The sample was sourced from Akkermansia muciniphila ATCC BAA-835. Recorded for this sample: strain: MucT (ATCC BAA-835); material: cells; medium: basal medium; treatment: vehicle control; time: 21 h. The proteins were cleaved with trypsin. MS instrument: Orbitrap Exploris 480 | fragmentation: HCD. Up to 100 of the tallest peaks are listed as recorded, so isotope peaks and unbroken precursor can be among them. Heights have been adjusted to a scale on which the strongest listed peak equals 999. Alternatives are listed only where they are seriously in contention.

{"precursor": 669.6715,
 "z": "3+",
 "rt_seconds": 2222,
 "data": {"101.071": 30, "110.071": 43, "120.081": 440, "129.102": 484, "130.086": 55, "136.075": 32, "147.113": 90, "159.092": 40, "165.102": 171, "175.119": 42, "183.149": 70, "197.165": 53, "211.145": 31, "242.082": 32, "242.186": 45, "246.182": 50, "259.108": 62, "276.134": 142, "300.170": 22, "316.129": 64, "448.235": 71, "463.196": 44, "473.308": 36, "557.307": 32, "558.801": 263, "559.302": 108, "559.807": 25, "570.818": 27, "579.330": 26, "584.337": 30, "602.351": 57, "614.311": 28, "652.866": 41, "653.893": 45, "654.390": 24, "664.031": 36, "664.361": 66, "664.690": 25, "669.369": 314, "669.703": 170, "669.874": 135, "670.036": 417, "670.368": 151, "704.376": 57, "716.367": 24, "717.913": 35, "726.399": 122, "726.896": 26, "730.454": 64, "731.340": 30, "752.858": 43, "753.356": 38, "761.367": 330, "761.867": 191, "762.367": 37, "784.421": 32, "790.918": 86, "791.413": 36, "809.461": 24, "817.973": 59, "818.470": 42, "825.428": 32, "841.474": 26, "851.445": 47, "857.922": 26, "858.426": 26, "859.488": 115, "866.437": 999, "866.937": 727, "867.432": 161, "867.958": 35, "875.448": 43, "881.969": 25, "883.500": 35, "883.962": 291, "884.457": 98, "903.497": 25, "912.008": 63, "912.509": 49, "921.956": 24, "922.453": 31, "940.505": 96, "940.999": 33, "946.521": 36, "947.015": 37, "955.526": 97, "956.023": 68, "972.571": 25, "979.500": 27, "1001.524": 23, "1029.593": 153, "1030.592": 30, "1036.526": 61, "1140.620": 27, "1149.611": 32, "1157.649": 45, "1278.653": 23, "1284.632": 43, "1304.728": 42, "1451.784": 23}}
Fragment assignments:
y(1) +R	175.119
y(4) +CAV	448.235
y(7) +PAD	731.340
y(14)^2	761.367
y(16)^2 +PL	866.437
b(2) +FQ	276.134
y(14)-NH3^2	752.858
y(16)-NH3^2	857.922
y(17)-NH3^2	921.956
b(2)-NH3	259.108
immonium Q	101.071
immonium F	120.081
y(14)-NH3^2 iso1	753.356
y(14)^2 iso1	761.867
y(14)^2 iso2	762.367
y(16)-NH3^2 iso1	858.426
y(16)^2 iso1	866.937
y(16)^2 iso2	867.432
y(17)-NH3^2 iso1	922.453
Possible identities:
- FQPLPGFRDFAPADCAVR | 90%
Formula: C92H135N25O24S
Theoretical neutral mass: 2005.9833 Da
Precursor mass error: +4.7 ppm
Matched intensity: 37%
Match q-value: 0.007
Protein match: Histidine--tRNA ligase (Amuc_1397, B2UKU8)
Protein's organism: Akkermansia muciniphila
Order not fixed by the main ion series: F1-Q2, P3-L4, P5-A11, P12-D14, C15-V17
Another precursor seems to contribute: KIWEFFQGIEKEGGIVK (3+), giving y(1) 147.113, b(2) 242.186, y(2) 246.182, y(5) 473.308, b(4) 557.307, y(6) 602.351, b(5) 704.376, b(6) 851.445, y(8) 859.488, y(9) 972.571, b(7) 979.500, y(10) 1029.593, b(8) 1036.526, b(9) 1149.611, y(11) 1157.649, b(10) 1278.653, y(12) 1304.728, y(13) 1451.784